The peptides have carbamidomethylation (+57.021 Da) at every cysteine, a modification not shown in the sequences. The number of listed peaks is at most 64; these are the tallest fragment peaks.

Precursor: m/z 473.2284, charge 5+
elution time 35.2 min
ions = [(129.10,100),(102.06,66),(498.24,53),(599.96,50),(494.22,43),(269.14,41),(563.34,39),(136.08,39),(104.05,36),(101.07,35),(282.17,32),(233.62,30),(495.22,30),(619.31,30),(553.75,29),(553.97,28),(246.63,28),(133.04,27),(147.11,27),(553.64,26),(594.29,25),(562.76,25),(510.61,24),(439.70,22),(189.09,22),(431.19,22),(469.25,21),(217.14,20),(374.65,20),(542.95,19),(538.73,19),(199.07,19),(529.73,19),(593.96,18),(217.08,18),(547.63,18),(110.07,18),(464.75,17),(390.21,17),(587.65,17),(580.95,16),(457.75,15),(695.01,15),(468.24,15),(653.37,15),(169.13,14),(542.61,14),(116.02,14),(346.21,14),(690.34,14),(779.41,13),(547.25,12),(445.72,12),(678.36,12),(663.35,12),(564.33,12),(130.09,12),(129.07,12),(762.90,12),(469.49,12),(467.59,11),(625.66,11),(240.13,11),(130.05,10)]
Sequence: SKDYAGDTAQKTKDYAGDTAQK - 90%
Mods: none
Bonds covered: 10 of 21
Neutral mass: 2361.106 Da
Order not shown by the fragments: S1-Y4, A9-Q10, K11-Y15, G17-T19, A20-Q21
Interpreted peaks: 101.07: Q immonium, 129.10: y1-18, 130.09: y1-17, 136.08: Y immonium, 147.11: y1, 346.21: y3, 494.22: b4, 542.61: y15^3, 542.95: y15^3 iso1, 547.25: b5-18, 580.95: y16^3, 599.96: y17^3, 619.31: y6, 663.35: y12^2, 690.34: y7, 762.90: y14^2

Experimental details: Sample details: material: tempeh; extract: SDS lysate, S-Trap tryptic peptides. Digest: trypsin. These are HCD spectra acquired on Orbitrap Exploris 480.